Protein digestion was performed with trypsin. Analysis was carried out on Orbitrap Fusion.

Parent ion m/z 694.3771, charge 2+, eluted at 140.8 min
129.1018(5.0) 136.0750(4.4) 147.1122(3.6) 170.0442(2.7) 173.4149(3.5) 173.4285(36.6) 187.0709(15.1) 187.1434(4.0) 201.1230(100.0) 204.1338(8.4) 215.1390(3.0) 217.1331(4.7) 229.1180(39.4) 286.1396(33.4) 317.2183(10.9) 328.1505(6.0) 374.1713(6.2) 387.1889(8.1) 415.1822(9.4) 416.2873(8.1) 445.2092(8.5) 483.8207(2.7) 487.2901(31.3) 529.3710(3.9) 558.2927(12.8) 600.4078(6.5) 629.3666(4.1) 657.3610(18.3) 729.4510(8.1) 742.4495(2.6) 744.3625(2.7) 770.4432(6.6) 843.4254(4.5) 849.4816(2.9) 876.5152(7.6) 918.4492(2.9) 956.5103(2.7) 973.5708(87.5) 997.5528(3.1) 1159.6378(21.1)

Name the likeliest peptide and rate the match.
DIGEPFEALVLGK (very high, 99%)

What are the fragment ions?
129.1018 y1-H2O; 147.1122 y1; 187.0709 int GE; 201.1230 a2; 204.1338 y2; 229.1180 b2; 286.1396 b3; 317.2183 y3; 374.1713 int EPF; 387.1889 a4; 415.1822 b4; 416.2873 y4; 445.2092 int PFEA; 487.2901 y9 2+; 529.3710 y5; 558.2927 int PFEAL; 600.4078 y6; 657.3610 int PFEALV; 729.4510 y7; 876.5152 y8; 973.5708 y9; 1159.6378 y11

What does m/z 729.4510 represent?
At m/z 729.4510: y7, corresponding to the last 7 residues (EALVLGK), charge 1+.